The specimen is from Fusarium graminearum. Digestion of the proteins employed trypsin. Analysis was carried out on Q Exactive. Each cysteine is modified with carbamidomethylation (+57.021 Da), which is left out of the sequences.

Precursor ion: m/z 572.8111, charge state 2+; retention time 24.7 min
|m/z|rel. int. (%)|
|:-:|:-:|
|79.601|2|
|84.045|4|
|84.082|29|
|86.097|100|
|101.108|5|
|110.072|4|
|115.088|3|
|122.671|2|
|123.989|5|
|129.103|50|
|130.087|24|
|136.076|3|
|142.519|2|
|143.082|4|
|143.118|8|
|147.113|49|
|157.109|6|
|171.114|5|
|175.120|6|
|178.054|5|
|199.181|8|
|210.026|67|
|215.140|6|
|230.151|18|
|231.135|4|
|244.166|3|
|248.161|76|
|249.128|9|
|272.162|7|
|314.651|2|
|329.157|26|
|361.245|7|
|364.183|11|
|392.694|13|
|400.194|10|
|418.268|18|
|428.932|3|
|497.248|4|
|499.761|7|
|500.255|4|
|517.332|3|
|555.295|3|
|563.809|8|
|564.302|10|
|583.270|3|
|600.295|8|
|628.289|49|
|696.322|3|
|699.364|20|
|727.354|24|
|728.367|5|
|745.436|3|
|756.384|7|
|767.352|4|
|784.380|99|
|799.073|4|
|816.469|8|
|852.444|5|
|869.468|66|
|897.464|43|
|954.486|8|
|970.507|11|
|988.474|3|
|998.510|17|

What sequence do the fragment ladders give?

The 2+ precursor at m/z 572.8111 corresponds to a neutral mass of 1143.608 Da.

Take water plus a proton (19.018) as the start and read the y series from the C-terminus:
y1 147.113: +128.095 = K
y2 248.161: +101.048 = T
y3 361.245: +113.084 = L/I
y4 418.268: +57.023 = G
y5 517.332: +99.064 = V
y7 745.436: +228.104 = maybe D + L/I, or E + V, or M + P, or N + N; order not shown
y8 816.469: +71.033 = A
MH+ - last y ion: 328.15 = an unread stretch

In the b series, reading runs from the N-terminus and begins at a proton (1.007):
b? 329.157: +328.150 = an unread stretch
b? 400.194: +71.037 = A
b? 497.248: +97.054 = P
b? 628.289: +131.041 = M
b? 727.354: +99.065 = V
b? 784.380: +57.026 = G
b? 897.464: +113.084 = L/I
b? 998.510: +101.046 = T
What is left from the last b ion to MH+ less water: 128.09 = K

The steps fix <gap 328.150>APMVGLTK, where a mass stands for residues that they leave open. L = Leu or Ile.

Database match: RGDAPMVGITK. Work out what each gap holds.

The gap of 328.150 is RGD, calculated 328.150.
Its calculated mass is 1143.607 Da, and the precursor gives 1143.608.

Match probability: 99%
Peaks accounted for:
| m/z | ion |
|---|---|
| 84.082 | imm(K-NH3) |
| 86.097 | imm(L/I) |
| 101.108 | imm(K) |
| 129.103 | y1-H2O |
| 130.087 | y1-NH3 |
| 143.118 | int. GI-CO |
| 147.113 | y1 |
| 171.114 | int. GI |
| 215.140 | int. IT |
| 230.151 | y2-H2O |
| 231.135 | y2-NH3 |
| 248.161 | y2 |
| 249.128 | b5^2+ |
| 272.162 | int. GIT |
| 314.651 | b6^2+ |
| 329.157 | b3 |
| 361.245 | y3 |
| 364.183 | b7^2+ |
| 392.694 | b8^2+ |
| 400.194 | b4 |
| 418.268 | y4 |
| 497.248 | b5 |
| 499.761 | b10^2+ |
| 517.332 | y5 |
| 563.809 | precursor-H2O^2+ |
| 564.302 | precursor-NH3^2+ |
| 600.295 | a6 |
| 628.289 | b6 |
| 699.364 | a7 |
| 727.354 | b7 |
| 745.436 | y7 |
| 756.384 | a8 |
| 767.352 | b8-NH3 |
| 784.380 | b8 |
| 816.469 | y8 |
| 869.468 | a9 |
| 897.464 | b9 |
| 970.507 | y10-H2O |
| 998.510 | b10 |